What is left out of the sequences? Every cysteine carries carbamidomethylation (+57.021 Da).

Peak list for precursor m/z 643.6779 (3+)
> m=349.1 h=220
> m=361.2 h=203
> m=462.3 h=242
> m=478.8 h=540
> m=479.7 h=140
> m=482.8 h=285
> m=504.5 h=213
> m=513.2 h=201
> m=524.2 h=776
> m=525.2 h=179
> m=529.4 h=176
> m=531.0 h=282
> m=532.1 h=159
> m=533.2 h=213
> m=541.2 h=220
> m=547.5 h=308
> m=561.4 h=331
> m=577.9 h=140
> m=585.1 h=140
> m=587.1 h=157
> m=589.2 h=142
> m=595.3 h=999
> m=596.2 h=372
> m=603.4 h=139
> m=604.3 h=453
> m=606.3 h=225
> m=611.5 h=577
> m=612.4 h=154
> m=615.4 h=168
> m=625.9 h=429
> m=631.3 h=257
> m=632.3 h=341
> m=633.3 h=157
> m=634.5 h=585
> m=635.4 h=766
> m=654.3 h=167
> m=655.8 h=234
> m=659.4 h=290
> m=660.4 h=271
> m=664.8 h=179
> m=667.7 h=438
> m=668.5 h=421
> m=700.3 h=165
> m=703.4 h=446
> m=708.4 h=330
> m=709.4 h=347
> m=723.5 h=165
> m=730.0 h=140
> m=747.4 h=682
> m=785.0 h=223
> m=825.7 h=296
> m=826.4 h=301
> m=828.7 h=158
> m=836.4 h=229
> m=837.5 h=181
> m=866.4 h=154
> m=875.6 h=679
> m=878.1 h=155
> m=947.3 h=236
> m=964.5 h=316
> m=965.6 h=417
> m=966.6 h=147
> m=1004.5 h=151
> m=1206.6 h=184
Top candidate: KPAGVVNEAVQQIAYADR [0.99]
Mods: none | Formula: C84H137N25O27 | Monoisotopic mass: 1928.0116 Da | Precursor error: +0.2 ppm | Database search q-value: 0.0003 | Protein match: CobW C-terminal domain-containing protein (KP509_38G055600, A0A8T2Q4D5) | Residues: 239-256 | Measured neutral mass: 1928.012 Da | Order not fixed by the main ion series: K1-N7, E8-A9, A16-D17
Peak assignments: y3 = 361.2, y8²⁺ = 482.8, y4 = 524.2, y4 M+1 = 525.2, b11²⁺ = 547.5, y5 = 595.3, y5 M+1 = 596.2, b12²⁺ = 611.5, y11²⁺ = 632.3, b14²⁺ = 703.4, y6 = 708.4, y13-H2O²⁺ = 730.0, b15²⁺ = 785.0, y7 = 836.4, b9 = 866.4, b17²⁺ = 878.1, y8 = 964.5, b10 = 965.6, b10 M+1 = 966.6

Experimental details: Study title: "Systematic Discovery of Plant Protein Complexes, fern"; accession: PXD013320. In terms of species, the sample is from Ceratopteris richardii. The sample: run type: fraction series; material: frond extract; extract: native extract, size exclusion chromatography. Proteins were subjected to digestion with trypsin. Spectra from Orbitrap Fusion. MS2 resolution: low (0.5 m/z tolerance).